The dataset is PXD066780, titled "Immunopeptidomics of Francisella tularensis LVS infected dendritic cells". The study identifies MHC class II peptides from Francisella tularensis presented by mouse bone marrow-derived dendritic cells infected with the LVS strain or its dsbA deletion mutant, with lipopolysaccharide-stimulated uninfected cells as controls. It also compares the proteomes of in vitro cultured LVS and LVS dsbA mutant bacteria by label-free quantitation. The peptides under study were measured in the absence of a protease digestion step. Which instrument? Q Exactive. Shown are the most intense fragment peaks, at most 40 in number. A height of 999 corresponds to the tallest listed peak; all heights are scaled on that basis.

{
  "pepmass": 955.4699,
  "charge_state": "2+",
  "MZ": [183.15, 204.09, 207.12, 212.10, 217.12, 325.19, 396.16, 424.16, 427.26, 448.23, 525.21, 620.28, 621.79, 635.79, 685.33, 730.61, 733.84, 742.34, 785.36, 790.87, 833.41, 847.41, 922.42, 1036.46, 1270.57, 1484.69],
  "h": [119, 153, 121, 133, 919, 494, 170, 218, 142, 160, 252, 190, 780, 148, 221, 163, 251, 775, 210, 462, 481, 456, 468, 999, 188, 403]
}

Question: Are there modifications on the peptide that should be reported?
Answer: None.

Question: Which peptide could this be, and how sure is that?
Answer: DGNHTLFHNPHVNPLPT (almost certain, 99%)

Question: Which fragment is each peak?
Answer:
217.12  y2
427.26  y4
424.16  b4
525.21  b5
785.36  b7
922.42  b8
1036.46  b9
1270.57  b11
635.79  b11++
685.33  b12++
742.34  b13++
790.87  b14++
847.41  b15++
620.28  b6-H2O
733.84  b13-NH3++
396.16  a4
212.10  int. NP
325.19  int. NPL
448.23  int. NPHV

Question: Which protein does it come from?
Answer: Cytochrome c oxidase subunit 6A1, mitochondrial (Cox6a1, P43024, Mus musculus), residues 90 to 106; it is shared, with other genes numbering 1.

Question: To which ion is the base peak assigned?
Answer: m/z 1036.46 is assigned as b9, that is, the first 9 residues (DGNHTLFHN), charge 1+.

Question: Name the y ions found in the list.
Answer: y2 and y4.

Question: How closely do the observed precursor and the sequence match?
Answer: The computed m/z is 955.4688; the error is therefore +1.1 ppm.